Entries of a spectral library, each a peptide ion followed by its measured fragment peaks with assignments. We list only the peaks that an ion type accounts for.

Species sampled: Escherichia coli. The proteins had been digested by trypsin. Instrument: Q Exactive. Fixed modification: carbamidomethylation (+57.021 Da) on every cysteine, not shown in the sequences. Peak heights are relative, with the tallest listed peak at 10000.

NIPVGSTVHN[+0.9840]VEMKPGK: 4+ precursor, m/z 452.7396
129.102[3528] [y1-H2O]
130.086[576] [y1-NH3]
147.112[945] [y1]
186.124[322] [y2-H2O]
187.108[347] [y2-NH3]
200.139[10000] [a2]
204.134[1091] [y2]
228.133[1105] [b2]
254.150[286] [internal-PVG]
283.175[605] [y3-H2O]
301.187[4504] [y3]
341.182[140] [internal-PVGS]
344.147[665] [internal-N[+0.9840]VE]
352.160[290] [internal-VHN[+0.9840]]
411.273[138] [y4-H2O]
429.282[342] [y4]
481.204[154] [internal-HN[+0.9840]VE]
541.300[131] [internal-PVGSTV]
560.323[393] [y5]
671.352[163] [y6-H2O]
689.363[496] [y6]
788.436[523] [y7]
903.460[817] [y8]
1040.520[434] [y9]
Confidence: high

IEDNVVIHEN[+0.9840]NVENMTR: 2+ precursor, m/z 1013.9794
175.119[1719] [y1]
186.124[316] [internal-NV-CO]
213.159[335] [internal-VI]
214.119[991] [internal-NV]
215.139[1208] [a2]
230.077[1281] [internal-DN]
243.133[2068] [b2]
251.149[408] [internal-IH]
267.108[327] [internal-HE]
276.166[320] [y2]
313.187[1039] [internal-NVV]
329.146[1560] [internal-DNV]
350.219[363] [internal-VIH]
358.160[1140] [b3]
359.119[1207] [internal-EDN]
380.191[274] [internal-IHE]
407.206[459] [y3]
428.213[1024] [internal-DNVV]
444.210[407] [a4]
458.186[2776] [internal-EDNV]
472.204[2169] [b4]
521.246[2104] [y4]
543.278[2749] [a5]
554.246[1327] [y9^2]
571.271[4246] [b5]
650.295[1114] [y5]
653.317[1527] [b6-NH3]
670.340[2861] [b6]
749.363[330] [y6]
766.400[344] [b7-NH3]
783.425[492] [b7]
863.401[7310] [y7]
920.483[1635] [b8]
961.411[380] [y8-NH3]
978.429[5742] [y8]
1049.517[1221] [b9]
1107.472[4282] [y9]
1164.562[1046] [b10]
1226.524[356] [y10-H2O]
1244.531[10000] [y10]
1357.619[4990] [y11]
1456.682[3518] [y12]
Confidence: high

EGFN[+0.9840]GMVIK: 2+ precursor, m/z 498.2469
72.081[613] [V immonium]
84.045[938] [E-H2O immonium]
84.081[946] [K-NH3 immonium]
86.097[1508] [L/I immonium]
102.055[1021] [a1]
104.053[268] [M immonium]
120.081[10000] [F immonium]
129.102[828] [y1-H2O]
130.086[1515] [y1-NH3]
147.113[2803] [y1]
159.076[317] [a2]
169.061[1025] [b2-H2O]
187.071[324] [b2]
189.069[140] [internal-GM]
242.186[196] [y2-H2O]
260.196[1490] [y2]
263.103[371] [internal-FN[+0.9840]]
288.136[992] [internal-GMV]
304.095[640] [internal-N[+0.9840]GM]
316.130[230] [b3-H2O]
320.124[281] [internal-GFN[+0.9840]]
359.265[529] [y3]
403.164[423] [internal-N[+0.9840]GMV]
431.156[190] [b4-H2O]
488.177[1072] [b5-H2O]
547.327[1172] [y5]
619.219[158] [b6-H2O]
662.354[1121] [y6]
809.420[172] [y7]
Confidence: high

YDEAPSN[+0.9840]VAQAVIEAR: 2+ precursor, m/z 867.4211
136.076[5317] [Y immonium]
157.097[304] [internal-PS-CO]
173.093[230] [internal-EA-CO]
175.119[1059] [y1]
185.092[669] [internal-PS]
201.087[1068] [internal-EA]
245.077[1512] [internal-DE]
246.156[1836] [y2]
251.102[2222] [a2]
279.097[6396] [b2]
282.110[380] [internal-PSN[+0.9840]-H2O]
300.119[1893] [internal-PSN[+0.9840]]
316.113[2649] [internal-DEA]
375.199[1431] [y3]
380.143[302] [a3]
390.128[220] [b3-H2O]
399.186[914] [internal-PSN[+0.9840]V]
408.140[4102] [b3]
451.182[187] [a4]
470.225[699] [internal-PSN[+0.9840]VA]
479.177[1401] [b4]
488.282[1259] [y4]
587.352[878] [y5]
598.285[257] [internal-PSN[+0.9840]VAQ]
628.336[291] [y12^2]
658.387[1904] [y6]
786.451[1423] [y7]
857.481[4189] [y8]
956.548[1726] [y9]
1071.573[1146] [y10]
1158.608[1395] [y11]
1237.658[218] [y12-H2O]
1255.664[10000] [y12]
1326.713[671] [y13]
Confidence: high